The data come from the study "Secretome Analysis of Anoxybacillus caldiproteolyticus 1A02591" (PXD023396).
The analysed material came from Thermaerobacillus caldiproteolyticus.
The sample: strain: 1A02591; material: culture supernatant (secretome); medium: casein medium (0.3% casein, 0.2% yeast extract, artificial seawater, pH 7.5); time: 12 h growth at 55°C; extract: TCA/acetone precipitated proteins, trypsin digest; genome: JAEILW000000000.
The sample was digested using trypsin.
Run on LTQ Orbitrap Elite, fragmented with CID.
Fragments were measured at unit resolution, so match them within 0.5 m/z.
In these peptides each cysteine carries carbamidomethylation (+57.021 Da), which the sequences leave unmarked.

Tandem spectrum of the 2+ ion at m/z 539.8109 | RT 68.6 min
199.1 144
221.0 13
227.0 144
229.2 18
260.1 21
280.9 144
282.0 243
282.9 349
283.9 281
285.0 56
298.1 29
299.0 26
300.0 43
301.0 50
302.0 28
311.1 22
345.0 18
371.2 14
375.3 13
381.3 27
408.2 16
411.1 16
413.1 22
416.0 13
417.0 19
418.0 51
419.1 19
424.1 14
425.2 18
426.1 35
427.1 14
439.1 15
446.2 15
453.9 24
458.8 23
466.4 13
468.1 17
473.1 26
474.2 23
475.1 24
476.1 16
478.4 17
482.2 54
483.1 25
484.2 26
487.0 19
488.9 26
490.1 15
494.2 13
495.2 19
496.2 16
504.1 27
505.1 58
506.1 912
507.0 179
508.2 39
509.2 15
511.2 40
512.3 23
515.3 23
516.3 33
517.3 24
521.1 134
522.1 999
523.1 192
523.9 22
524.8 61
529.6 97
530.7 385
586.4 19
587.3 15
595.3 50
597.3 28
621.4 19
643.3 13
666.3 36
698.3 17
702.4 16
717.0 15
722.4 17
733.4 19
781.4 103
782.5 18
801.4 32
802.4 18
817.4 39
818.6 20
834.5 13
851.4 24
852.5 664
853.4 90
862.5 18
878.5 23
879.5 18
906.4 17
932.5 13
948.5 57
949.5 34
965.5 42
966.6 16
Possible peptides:
1. ILADAITYAK, 99%
Molecular formula: C50H83N11O15
Calculated monoisotopic mass: 1077.6070 Da
Error: +0.2 ppm
Matched intensity: 27%
Bond coverage: 7 of 9
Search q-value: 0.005
Protein: Probable cytosol aminopeptidase (pepA, A0A7V9Z7X7)
Precursor neutral mass: 1077.607 Da
Order taken from the database: Y8-K10
Annotated peaks:
m/z 381.3: y3
m/z 482.2: y4
m/z 595.3: y5
m/z 666.3: y6
m/z 781.4: y7
m/z 852.5: y8
m/z 965.5: y9
m/z 227.0: b2
m/z 413.1: b4
m/z 484.2: b5
m/z 597.3: b6
m/z 948.5: y9-17
m/z 199.1: a2
m/z 530.7: precursor-18^2
m/z 782.5: y7 iso1
m/z 853.4: y8 iso1
m/z 949.5: y9-17 iso1
m/z 966.6: y9 iso1